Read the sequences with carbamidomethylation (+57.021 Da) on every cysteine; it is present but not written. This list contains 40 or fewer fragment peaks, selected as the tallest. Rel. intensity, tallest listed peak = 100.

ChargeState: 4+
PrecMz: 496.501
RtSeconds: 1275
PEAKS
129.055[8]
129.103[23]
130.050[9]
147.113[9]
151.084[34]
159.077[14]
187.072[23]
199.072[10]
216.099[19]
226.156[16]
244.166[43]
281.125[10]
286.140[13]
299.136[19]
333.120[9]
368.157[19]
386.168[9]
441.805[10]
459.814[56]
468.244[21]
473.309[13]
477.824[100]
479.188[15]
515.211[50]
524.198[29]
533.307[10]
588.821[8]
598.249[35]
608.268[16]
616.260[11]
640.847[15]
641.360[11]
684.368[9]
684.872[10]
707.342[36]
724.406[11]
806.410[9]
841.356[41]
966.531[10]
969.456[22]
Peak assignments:
147.113 y1
244.166 y2
473.309 y4
724.406 y6
966.531 y8
533.307 y9 2+
640.847 y11 2+
684.368 y12 2+
299.136 b4
386.168 b5
515.211 b6
616.260 b7
129.103 y1-H2O
226.156 y2-H2O
588.821 y10-NH3 2+
281.125 b4-H2O
368.157 b5-H2O
598.249 b7-H2O
684.872 y12 2+ isotope
Sequences that fit:
1) PGGSSETSSQVLENHTKPK: very high
Modifications: none; Elemental formula: C82H135N25O32; Intensity explained: 39%; Cleavages seen: 11 of 18; From protein: DNA repair protein complementing XP-C cells (XPC, Q01831); Residues: 343-361; Species: Homo sapiens; Precursor neutral mass: 1981.975 Da; Order not fixed by the main ion series: P1-S4, S9-Q10, L12-E13, N14-H15, T16-K17

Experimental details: The sample was sourced from Homo sapiens. Spectra were acquired by HCD fragmentation.